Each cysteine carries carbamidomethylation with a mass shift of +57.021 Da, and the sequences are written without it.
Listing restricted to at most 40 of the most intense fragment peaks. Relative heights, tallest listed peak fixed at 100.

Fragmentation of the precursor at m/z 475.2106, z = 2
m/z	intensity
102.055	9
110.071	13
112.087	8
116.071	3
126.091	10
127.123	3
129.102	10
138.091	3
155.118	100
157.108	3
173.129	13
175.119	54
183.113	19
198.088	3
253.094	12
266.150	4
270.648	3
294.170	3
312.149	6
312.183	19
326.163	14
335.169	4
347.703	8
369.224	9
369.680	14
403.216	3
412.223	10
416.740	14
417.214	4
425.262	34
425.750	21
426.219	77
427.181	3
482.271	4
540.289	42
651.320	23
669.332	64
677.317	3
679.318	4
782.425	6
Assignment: S[Phospho]IEDLHR
Estimated confidence: 85%
Alternative assignments: S[Phospho]LEDIHR, probability 10%
Leucine and isoleucine cannot be told apart here.
PTMs: phosphorylation on S1
Elemental formula: C36H61N12O16P
Calculated monoisotopic mass: 948.4066 Da
Share of listed intensity explained: 58%
Neutral mass: 948.407 Da
Order taken from the database: S1-I2, L5-H6
Fragment annotation (best match):
102.055	9	imm E
110.071	13	imm H
112.087	8	imm R-NH3
116.071	3	?
126.091	10	?
127.123	3	?
129.102	10	?
138.091	3	?
155.118	100	?
157.108	3	y1-H2O
173.129	13	?
175.119	54	y1
183.113	19	b2-H3PO4
198.088	3	?
253.094	12	a2
266.150	4	?
270.648	3	y4²⁺
294.170	3	?
312.149	6	?
312.183	19	?
326.163	14	y5-H2O²⁺
335.169	4	y5²⁺
347.703	8	?
369.224	9	?
369.680	14	?
403.216	3	?
412.223	10	?
416.740	14	?
417.214	4	?
425.262	34	y3
425.750	21	?
426.219	77	prec-H3PO4²⁺
427.181	3	b4-H3PO4
482.271	4	?
540.289	42	y4
651.320	23	y5-H2O
669.332	64	y5
677.317	3	?
679.318	4	?
782.425	6	?

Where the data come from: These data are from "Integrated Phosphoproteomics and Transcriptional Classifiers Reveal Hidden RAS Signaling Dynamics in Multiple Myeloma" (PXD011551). The sample material stems from Homo sapiens. Conditions of this sample: health: multiple myeloma; strain: AMO-1; extract: phosphopeptide enrichment (Fe3+-IMAC). Digestion enzyme: trypsin. Instrument and fragmentation method: Q Exactive Plus, HCD.